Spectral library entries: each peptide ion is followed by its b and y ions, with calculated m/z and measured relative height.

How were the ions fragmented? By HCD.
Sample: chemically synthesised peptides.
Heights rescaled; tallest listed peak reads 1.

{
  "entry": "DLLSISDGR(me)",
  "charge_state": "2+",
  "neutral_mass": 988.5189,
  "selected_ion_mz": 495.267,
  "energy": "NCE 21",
  "m_z": [229.118, 246.156, 281.153, 342.202, 361.183, 381.211, 429.234, 437.753, 448.215, 542.318, 561.299, 629.350, 648.331, 761.415],
  "intensity": [0.62, 0.05, 0.01, 0.28, 0.06, 0.28, 0.14, 0.01, 0.43, 0.02, 0.32, 0.01, 1.00, 0.42],
  "ann": ["b2", "y2", "y5^2", "b3", "y3", "y7^2", "b4", "y8^2", "y4", "b5", "y5", "b6", "y6", "y7"]
}

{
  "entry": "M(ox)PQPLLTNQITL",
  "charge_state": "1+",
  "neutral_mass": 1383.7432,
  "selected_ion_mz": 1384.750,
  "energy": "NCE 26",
  "m_z": [245.095, 373.154, 470.207, 583.291, 689.383, 696.375, 797.423, 802.467, 911.466, 1012.604, 1039.524, 1140.662, 1152.608, 1237.715, 1253.656],
  "intensity": [0.07, 0.23, 0.04, 0.45, 0.08, 0.65, 0.28, 0.09, 0.21, 1.00, 0.45, 0.22, 0.61, 0.08, 0.20],
  "ann": ["b2", "b3", "b4", "b5", "y6", "b6", "b7", "y7", "b8", "y9", "b9", "y10", "b10", "y11", "b11"]
}

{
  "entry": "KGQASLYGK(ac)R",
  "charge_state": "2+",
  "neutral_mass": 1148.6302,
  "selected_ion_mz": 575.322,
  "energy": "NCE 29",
  "m_z": [175.119, 186.124, 314.182, 345.224, 385.219, 402.246, 472.251, 482.764, 565.309, 585.336, 678.393, 748.399, 765.425, 805.420, 836.462, 964.521, 975.526, 1021.543],
  "intensity": [0.11, 0.08, 0.09, 0.01, 0.14, 0.20, 0.04, 0.02, 0.26, 0.07, 0.17, 0.07, 0.56, 0.01, 0.52, 0.19, 0.07, 1.00],
  "ann": ["y1", "b2", "b3", "y2", "b4", "y3", "b5", "y8^2", "y4", "b6", "y5", "b7", "y6", "b8", "y7", "y8", "b9", "y9"]
}